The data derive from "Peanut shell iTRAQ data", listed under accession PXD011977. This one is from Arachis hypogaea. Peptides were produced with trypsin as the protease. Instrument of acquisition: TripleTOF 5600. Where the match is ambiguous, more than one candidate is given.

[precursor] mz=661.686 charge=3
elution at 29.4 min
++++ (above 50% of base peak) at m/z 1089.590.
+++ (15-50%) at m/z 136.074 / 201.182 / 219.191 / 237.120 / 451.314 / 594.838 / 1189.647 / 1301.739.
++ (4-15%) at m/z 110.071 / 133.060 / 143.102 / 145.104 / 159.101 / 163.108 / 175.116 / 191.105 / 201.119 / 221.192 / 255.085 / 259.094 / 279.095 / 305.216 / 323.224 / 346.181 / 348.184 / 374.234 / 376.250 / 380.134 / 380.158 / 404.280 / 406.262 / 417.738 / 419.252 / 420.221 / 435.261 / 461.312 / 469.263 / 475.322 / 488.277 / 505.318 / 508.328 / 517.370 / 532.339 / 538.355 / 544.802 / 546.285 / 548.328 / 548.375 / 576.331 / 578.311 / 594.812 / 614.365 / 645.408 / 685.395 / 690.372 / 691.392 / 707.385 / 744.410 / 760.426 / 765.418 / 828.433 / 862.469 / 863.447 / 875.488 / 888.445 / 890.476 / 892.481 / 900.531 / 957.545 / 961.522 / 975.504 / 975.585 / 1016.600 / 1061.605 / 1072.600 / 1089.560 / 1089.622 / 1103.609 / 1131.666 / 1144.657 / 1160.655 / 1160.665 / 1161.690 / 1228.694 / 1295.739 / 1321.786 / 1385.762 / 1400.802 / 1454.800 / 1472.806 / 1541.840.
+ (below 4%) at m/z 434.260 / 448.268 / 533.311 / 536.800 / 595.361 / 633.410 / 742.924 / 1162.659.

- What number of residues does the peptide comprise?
  It contains 15 residues.

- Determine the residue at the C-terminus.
  N, that is, asparagine.

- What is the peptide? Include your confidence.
    [iTRAQ8plex]-RDGQTLNVLVTYDAN: 0.99

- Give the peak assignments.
  b7 at 1089.590, Y immonium at 136.074, b9 at 1301.739, b8²⁺ at 594.838, b6²⁺ at 488.277, y1 at 133.060, b5 at 862.469, b2 at 576.331, b13²⁺ at 890.476, b10 at 1400.802, b6-H2O at 957.545, b1 at 461.312, b11-NH3²⁺ at 742.924

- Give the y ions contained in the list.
  y1.

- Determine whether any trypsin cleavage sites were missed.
  1, C-terminal to R1.